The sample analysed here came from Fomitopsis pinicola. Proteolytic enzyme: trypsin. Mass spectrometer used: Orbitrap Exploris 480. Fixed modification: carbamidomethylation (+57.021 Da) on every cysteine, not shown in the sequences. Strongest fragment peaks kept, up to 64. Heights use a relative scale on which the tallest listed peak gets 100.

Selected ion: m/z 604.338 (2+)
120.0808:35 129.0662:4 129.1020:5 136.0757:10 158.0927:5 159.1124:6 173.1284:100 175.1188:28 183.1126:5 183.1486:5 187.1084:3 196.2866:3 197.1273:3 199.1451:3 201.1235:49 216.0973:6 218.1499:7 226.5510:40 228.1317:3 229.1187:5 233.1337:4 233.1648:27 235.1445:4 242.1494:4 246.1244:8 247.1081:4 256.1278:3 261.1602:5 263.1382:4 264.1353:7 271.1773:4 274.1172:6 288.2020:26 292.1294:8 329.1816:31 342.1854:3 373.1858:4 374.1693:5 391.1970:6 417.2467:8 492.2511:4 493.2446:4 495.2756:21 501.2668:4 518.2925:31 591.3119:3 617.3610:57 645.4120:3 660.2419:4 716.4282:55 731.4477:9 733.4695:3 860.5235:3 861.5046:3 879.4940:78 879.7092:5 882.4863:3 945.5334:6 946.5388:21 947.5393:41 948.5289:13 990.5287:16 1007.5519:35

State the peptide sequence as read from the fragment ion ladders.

A neutral mass of 1206.661 Da follows from the precursor at m/z 604.338 with charge 2+.

y ladder, read from the C-terminal end, beginning with water plus a proton (19.018):
y1 175.1188: +156.1010 = R
y2 288.2020: +113.0832 = L/I
y3 417.2467: +129.0447 = E
y4 518.2925: +101.0458 = T
y5 617.3610: +99.0685 = V
y6 716.4282: +99.0672 = V
y7 879.4940: +163.0658 = Y
y8 1007.5519: +128.0579 = Q
Last y ion to whole peptide (MH+): 200.12 = perhaps L/I + S, or T + V (order unknown)

b series, N-terminal residue first, counted from a proton (1.007):
b2 201.1235: +200.1162 = perhaps L/I + S, or T + V (order unknown)
b3 329.1816: +128.0581 = Q
b5 591.3119: +262.1303 = perhaps V + Y (order unknown)

Putting the steps together: [200.1162 Da]QYVVTELR. This is not a full sequence. I and L are not distinguished.

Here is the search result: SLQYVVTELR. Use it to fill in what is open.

- SL: calculated 200.116, observed 200.1162
Whole peptide: calculated 1206.661 Da, measured 1206.661.

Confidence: near certain
Fragment ions: 175.1188 y(1); 288.2020 y(2); 417.2467 y(3); 518.2925 y(4); 617.3610 y(5); 716.4282 y(6); 879.4940 y(7); 1007.5519 y(8); 201.1235 b(2); 329.1816 b(3); 591.3119 b(5); 158.0927 y(1)-NH3; 271.1773 y(2)-NH3; 501.2668 y(4)-NH3; 990.5287 y(8)-NH3; 495.2756 y(8)-H2O(2+); 183.1126 b(2)-H2O; 173.1284 a(2); 199.1451 VV internal; 235.1445 YV-CO internal; 242.1494 LQ internal; 263.1382 YV internal; 264.1353 QY-CO internal; 292.1294 QY internal; 391.1970 QYV internal; 136.0757 Y immonium